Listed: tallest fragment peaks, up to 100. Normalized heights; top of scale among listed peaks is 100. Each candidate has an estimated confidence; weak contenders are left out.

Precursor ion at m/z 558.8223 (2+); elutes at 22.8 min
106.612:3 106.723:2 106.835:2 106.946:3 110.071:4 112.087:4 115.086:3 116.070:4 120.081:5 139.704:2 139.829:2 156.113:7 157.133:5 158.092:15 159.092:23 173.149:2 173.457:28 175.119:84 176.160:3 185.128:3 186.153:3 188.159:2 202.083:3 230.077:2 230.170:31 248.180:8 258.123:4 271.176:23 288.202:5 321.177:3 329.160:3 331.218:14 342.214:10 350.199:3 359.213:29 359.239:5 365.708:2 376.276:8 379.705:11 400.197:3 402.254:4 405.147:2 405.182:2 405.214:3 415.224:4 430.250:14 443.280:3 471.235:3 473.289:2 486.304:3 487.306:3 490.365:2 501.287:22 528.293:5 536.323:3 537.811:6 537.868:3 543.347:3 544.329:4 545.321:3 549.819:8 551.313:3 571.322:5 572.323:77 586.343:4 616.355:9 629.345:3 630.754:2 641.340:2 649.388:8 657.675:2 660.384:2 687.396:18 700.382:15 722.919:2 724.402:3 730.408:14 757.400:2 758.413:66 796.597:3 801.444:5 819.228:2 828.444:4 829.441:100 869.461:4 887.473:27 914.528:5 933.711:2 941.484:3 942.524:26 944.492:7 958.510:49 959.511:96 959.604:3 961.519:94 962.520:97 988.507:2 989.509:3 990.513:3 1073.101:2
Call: (+229.16)-EAAAWALR
Assignment confidence: 99%
PTMs: a TMT 6/10/11-plex tag on the N-terminus | Chemical formula: C48[13C]4H82N13[15N]O13 | Monoisotopic mass: 1115.6290 Da | Precursor mass error: +0.9 ppm | Explained intensity: 51% | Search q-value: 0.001 | Precursor neutral mass: 1115.630 Da | Residues whose order the peaks leave open: none
Identified fragments: {"y1": 175.119, "y2": 288.202, "y3": 359.239, "y4": 545.321, "y5": 616.355, "y6": 687.396, "b1": 359.213, "b2": 430.250, "b3": 501.287, "b4": 572.323, "b5": 758.413, "b6": 829.441, "b7": 942.524, "y1-NH3": 158.092, "y2-NH3": 271.176, "y3-NH3": 342.214, "y4-NH3": 528.293, "a1": 331.218, "a2": 402.254, "a3": 473.289, "a4": 544.329, "a5": 730.408, "a6": 801.444, "a7": 914.528, "precursor-H2O^2+": 549.819, "internal-AL-CO": 157.133, "internal-AL": 185.128, "internal-AW": 258.123, "internal-AAW": 329.160, "internal-AAAW": 400.197, "imm(R-NH3)": 112.087, "imm(W)": 159.092, "whole tag": 230.170}

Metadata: Sample: Homo sapiens. Conditions of this sample: material: sperm from semen; clinical group: normal. Enzyme used for proteolysis: trypsin. MS/MS on Orbitrap Fusion, fragmentation by HCD.